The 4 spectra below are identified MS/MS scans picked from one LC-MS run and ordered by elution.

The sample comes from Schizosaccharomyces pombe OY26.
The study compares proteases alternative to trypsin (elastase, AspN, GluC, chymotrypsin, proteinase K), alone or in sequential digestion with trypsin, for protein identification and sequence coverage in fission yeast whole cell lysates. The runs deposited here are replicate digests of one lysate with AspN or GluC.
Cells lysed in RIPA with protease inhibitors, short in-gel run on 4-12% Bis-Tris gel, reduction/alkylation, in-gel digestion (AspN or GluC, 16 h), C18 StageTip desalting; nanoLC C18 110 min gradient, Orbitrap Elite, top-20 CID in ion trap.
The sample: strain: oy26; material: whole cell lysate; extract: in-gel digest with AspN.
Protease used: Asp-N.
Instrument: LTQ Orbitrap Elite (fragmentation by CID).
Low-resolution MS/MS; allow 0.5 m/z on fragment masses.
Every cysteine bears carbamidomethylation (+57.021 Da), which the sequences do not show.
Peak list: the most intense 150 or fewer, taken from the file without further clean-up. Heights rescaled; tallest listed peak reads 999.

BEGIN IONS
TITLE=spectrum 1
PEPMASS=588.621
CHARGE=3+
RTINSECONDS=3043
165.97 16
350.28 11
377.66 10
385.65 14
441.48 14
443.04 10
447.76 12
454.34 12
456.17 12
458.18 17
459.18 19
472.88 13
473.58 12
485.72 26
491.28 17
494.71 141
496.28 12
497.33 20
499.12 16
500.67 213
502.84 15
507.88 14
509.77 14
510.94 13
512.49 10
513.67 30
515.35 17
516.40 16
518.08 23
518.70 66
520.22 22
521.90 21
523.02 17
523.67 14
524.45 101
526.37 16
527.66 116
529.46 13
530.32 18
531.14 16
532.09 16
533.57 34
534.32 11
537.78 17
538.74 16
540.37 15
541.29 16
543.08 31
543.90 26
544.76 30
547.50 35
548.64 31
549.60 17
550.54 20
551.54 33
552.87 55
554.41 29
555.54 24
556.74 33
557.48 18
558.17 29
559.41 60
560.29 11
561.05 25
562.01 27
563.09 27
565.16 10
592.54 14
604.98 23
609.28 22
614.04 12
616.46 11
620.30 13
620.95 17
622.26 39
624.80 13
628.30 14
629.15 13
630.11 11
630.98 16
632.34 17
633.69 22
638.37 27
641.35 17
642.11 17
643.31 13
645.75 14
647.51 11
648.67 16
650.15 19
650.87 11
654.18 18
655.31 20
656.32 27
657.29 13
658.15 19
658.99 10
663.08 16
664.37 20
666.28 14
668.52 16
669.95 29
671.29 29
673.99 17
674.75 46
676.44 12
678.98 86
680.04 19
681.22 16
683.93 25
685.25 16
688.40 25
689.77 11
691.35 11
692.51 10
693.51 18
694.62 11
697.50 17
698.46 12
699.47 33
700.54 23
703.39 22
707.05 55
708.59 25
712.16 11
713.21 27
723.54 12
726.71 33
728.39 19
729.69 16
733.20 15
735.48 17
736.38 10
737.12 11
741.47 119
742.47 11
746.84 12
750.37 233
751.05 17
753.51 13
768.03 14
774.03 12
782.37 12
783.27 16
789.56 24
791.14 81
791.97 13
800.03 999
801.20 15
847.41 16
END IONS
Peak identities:
y(14)++ 789.56
b(7) 699.47
b(14)++ 750.37
b(14)+++ 500.67
b(15)++ 800.03
y(9)-H2O++ 524.45
b(14)-H2O++ 741.47
b(14)-H2O+++ 494.71
b(15)-H2O++ 791.14
Suggested sequence: DAAKNQAAM(ox)NPRNTVF
ID confidence: very strong
Calculated mass: 1762.8421 Da | Neutral mass: 1762.841 Da

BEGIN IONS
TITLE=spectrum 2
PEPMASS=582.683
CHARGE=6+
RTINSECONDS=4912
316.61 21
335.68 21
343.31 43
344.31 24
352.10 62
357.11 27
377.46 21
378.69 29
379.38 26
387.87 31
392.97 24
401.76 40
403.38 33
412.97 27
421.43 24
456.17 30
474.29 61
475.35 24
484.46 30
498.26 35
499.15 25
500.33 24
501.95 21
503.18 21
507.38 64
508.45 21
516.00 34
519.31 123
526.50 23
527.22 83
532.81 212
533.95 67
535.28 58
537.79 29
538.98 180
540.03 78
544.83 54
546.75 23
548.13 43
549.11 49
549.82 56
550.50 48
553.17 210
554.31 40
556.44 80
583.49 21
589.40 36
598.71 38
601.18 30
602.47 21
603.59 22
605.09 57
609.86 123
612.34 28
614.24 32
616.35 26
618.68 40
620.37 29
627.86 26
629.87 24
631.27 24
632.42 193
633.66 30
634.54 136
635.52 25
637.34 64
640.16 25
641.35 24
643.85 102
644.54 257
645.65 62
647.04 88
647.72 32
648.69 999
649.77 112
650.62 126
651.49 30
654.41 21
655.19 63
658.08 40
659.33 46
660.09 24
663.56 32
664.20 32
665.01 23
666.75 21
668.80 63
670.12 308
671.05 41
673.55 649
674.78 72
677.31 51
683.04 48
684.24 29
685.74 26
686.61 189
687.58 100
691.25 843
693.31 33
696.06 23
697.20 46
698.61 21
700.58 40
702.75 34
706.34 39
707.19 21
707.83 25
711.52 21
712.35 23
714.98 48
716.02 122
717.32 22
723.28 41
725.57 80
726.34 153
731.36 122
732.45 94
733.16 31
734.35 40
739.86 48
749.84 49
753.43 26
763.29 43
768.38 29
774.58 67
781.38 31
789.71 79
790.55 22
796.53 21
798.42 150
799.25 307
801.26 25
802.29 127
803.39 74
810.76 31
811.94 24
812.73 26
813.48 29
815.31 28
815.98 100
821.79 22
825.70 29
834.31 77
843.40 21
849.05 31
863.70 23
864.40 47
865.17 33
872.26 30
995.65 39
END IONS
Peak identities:
y(5) 474.29
y(17)++ 798.42
y(17)+++ 532.81
b(6) 731.36
b(7) 802.29
b(5) or y(20)+++ 632.42
y(5) isotope 475.35
b(7) isotope 803.39
Suggested sequence: DMRQTVAVGVIKAVEKVAPGAAKVTKAAVKAGAKK
ID confidence: strong
Calculated mass: 3490.0545 Da | Neutral mass: 3490.054 Da

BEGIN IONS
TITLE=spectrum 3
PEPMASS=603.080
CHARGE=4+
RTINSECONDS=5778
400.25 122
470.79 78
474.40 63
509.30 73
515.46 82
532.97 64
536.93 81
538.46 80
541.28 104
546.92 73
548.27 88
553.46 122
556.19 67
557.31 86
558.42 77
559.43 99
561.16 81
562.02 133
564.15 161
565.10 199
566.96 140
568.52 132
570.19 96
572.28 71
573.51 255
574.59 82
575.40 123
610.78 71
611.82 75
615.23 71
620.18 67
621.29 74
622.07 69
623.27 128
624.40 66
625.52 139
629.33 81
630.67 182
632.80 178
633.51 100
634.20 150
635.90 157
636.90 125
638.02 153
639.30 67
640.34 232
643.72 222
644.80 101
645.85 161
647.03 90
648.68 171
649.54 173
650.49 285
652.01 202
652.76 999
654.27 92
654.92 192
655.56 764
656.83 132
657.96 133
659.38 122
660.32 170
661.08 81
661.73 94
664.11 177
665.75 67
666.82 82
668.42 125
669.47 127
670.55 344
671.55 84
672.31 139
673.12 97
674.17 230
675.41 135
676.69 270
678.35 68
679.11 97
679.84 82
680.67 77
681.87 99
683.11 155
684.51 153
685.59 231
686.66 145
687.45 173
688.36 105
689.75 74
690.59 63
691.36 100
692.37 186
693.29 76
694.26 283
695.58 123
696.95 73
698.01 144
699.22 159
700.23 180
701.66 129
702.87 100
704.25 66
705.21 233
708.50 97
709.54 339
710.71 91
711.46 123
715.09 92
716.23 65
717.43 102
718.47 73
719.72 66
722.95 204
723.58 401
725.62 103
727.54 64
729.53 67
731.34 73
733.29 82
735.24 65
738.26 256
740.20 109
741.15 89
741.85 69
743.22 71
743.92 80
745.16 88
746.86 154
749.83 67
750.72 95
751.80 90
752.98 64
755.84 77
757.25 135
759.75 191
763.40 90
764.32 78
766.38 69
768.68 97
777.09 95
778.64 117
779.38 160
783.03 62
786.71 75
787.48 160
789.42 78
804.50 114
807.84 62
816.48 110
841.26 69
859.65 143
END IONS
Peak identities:
y(7) 729.53
y(14)++ 709.54
b(7) 692.37
b(8) 779.38
b(7) isotope 693.29
Suggested sequence: DHVIGAVSGGVDSTVASKVLKEAIG
ID confidence: strong
Calculated mass: 2408.2911 Da | Neutral mass: 2408.291 Da

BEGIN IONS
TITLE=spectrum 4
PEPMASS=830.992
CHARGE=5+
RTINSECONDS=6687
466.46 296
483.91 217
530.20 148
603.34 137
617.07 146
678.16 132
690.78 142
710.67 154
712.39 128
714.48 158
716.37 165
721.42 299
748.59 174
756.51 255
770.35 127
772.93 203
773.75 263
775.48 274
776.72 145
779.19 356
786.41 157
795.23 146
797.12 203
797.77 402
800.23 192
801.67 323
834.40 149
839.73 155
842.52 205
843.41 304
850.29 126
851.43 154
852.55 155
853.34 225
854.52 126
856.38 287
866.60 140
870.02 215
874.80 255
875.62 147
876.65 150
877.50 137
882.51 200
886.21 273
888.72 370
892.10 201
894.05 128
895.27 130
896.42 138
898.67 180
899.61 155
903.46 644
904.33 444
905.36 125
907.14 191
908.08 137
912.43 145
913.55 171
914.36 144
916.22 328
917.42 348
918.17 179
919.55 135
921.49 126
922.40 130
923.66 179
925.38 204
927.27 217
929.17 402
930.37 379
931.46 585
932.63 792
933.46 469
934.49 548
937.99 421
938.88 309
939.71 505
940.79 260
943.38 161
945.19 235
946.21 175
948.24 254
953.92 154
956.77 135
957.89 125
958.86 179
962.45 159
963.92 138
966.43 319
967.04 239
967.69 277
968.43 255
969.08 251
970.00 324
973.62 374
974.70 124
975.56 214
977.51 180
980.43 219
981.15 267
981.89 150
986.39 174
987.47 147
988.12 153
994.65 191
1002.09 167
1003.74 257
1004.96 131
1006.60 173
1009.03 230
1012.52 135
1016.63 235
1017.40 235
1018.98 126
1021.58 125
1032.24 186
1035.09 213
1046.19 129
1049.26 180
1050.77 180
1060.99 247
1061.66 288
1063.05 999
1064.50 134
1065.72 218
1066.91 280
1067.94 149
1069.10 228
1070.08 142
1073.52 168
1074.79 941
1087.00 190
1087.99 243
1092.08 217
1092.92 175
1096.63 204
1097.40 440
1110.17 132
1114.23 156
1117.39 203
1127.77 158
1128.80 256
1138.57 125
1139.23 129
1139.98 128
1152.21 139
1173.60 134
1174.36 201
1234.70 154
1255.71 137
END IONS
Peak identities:
y(6) 721.42
y(7) 834.40
y(8) 931.46
y(10) 1117.39
y(15)++ 903.46
y(19)++ 1096.63
y(21)++ 1234.70
b(7) 853.34
b(8) 966.43
b(15)++ 916.22
b(7) isotope 854.52
Suggested sequence: DHCAKKLLPWMDGMFEADEAYFKIHGEPLFSSHML
ID confidence: very strong
Calculated mass: 4149.9250 Da | Neutral mass: 4149.924 Da